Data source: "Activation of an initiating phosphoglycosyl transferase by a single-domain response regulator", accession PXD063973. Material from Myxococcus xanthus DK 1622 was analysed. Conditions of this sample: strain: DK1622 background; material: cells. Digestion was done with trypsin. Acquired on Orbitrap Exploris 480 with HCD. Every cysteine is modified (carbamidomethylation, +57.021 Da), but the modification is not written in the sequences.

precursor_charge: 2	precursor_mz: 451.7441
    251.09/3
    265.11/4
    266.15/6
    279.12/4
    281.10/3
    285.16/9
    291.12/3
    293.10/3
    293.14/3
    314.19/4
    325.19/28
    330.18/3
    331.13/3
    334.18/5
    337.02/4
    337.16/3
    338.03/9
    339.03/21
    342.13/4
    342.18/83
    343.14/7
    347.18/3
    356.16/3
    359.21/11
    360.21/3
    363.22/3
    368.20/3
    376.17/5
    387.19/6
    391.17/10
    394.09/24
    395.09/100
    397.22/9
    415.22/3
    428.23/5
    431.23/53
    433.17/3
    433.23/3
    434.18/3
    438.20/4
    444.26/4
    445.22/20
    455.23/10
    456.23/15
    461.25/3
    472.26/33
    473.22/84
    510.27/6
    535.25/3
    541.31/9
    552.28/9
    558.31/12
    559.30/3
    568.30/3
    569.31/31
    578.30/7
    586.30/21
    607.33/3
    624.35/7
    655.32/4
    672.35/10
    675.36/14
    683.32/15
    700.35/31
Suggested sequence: NLPFPMLA (0.98)
Monoisotopic mass: 901.4732 Da | Precursor mass error: +0.5 ppm | Matched intensity: 55% | Backbone bonds with an ion: 5 of 7 | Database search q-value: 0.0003 | From protein: Alkyl hydroperoxide reductase C (ahpC, Q1DC07) | Location: 95-102 | Taxon: Myxococcus xanthus | Measured neutral mass: 901.474 Da | Specificity: one end was not made by the enzyme | Residues whose order the peaks leave open: N1-L2, L7-A8
Fragment matches:
* 334.18 = y3
* 431.23 = y4
* 578.30 = y5
* 675.36 = y6
* 325.19 = b3
* 472.26 = b4
* 569.31 = b5
* 700.35 = b6
* 455.23 = b4-NH3
* 552.28 = b5-NH3
* 683.32 = b6-NH3
* 444.26 = a4
* 541.31 = a5
* 672.35 = a6
* 342.18 = int. PFP
* 376.17 = int. FPM
* 473.22 = int. PFPM
* 586.30 = int. PFPML